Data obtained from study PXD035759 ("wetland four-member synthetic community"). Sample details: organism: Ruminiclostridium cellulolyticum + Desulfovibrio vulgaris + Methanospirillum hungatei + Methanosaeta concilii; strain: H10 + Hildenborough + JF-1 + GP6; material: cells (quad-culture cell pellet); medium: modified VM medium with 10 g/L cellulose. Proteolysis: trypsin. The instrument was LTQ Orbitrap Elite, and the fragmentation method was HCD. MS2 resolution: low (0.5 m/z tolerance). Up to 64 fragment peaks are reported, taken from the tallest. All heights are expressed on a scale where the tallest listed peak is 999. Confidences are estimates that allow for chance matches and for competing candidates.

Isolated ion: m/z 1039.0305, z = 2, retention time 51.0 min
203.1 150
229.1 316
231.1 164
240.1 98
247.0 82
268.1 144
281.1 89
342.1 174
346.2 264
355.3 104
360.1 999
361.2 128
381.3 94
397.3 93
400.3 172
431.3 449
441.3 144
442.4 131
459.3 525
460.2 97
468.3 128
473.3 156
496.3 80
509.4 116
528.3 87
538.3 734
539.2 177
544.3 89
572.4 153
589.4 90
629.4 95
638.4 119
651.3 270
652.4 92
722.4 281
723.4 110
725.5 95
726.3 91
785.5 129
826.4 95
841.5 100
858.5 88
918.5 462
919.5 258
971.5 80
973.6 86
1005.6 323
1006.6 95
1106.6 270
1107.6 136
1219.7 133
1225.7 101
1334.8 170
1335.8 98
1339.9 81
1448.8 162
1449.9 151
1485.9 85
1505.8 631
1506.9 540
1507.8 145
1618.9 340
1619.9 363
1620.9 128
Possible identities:
* LDMVLGNDITSPVAIKEFD (prob. 99%)
Modified residues: none
Elemental formula: C92H149N21O31S
Theoretical neutral mass: 2076.0449 Da
Error: +0.7 ppm
Matched intensity: 75%
Backbone bonds with an ion: 14 of 18
Protein match: 3-isopropylmalate dehydratase large subunit (leuC, B8I4G0)
Position in protein: 29-47
Protein's organism: Ruminiclostridium cellulolyticum
Neutral mass: 2076.046 Da
Cleavage: one end was not made by the enzyme
What each peak is: y2 281.1, y4 538.3, y5 651.3, y6 722.4, y8 918.5, y9 1005.6, y10 1106.6, y11 1219.7, y12 1334.8, y13 1448.8, y14 1505.8, y15 1618.9, b2 229.1, b3 360.1, b4 459.3, b5 572.4, b6 629.4, b8 858.5, b9 971.5, b3-H2O 342.1, b4-H2O 441.3, b7-H2O 725.5, b8-NH3 841.5, a4 431.3, a5 544.3, b3 13C 361.2, b4 13C 460.2, y4 13C 539.2, y5 13C 652.4, y6 13C 723.4, y8 13C 919.5, y9 13C 1006.6, y10 13C 1107.6, y12 13C 1335.8, y13 13C 1449.9, y14 13C 1506.9, y15 13C 1619.9